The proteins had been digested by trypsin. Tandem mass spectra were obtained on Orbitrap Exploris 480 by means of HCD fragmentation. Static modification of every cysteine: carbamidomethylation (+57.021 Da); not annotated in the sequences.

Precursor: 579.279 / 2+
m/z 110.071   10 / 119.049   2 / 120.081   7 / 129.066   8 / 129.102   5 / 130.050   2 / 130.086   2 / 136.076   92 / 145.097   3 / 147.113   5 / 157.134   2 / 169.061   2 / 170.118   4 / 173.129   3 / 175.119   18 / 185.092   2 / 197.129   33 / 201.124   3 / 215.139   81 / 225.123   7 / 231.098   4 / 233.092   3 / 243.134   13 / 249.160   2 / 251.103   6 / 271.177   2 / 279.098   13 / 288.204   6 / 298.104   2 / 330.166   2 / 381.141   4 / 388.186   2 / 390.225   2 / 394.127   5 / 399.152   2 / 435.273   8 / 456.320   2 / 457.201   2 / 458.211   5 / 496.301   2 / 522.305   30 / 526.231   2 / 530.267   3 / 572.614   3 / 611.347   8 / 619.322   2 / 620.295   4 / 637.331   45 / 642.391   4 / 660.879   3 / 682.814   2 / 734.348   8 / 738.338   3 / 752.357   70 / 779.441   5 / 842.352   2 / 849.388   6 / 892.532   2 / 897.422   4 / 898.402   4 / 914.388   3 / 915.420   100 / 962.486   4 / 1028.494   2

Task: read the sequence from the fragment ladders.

The precursor ion at m/z 579.279 carries charge 2+, so its neutral mass is 1156.543 Da.

y series read C-terminus first; origin at water plus a proton (19.018):
y1 175.119: +156.101 = R
y2 288.204: +113.085 = L/I
y3 435.273: +147.069 = F
y4 522.305: +87.032 = S
y5 637.331: +115.026 = D
y6 752.357: +115.026 = D
y7 915.420: +163.063 = Y
End of the y ladder to MH+: 242.13 = a gap that may be E + L/I, or K + N (this step gives no order)

These singly charged ions give only part of the sequence: {242.13}YDDSFLR. L stands for leucine or isoleucine, which have the same mass.

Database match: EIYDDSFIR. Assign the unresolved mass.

- EI: calculated 242.127, observed 242.13
Its calculated mass is 1156.540 Da, and the precursor gives 1156.543.

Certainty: 99%
Fragment assignments: F immonium = 120.081; Y immonium = 136.076; y1 = 175.119; a2 = 215.139; b2-H2O = 225.123; b2 = 243.134; int YD-CO = 251.103; y2-NH3 = 271.177; int YD = 279.098; y2 = 288.204; b3-H2O = 388.186; int YDD = 394.127; y3 = 435.273; y7++ = 458.211; y4 = 522.305; y5-H2O = 619.322; y5 = 637.331; y6-H2O = 734.348; y6 = 752.357; y7-NH3 = 898.402; y7 = 915.420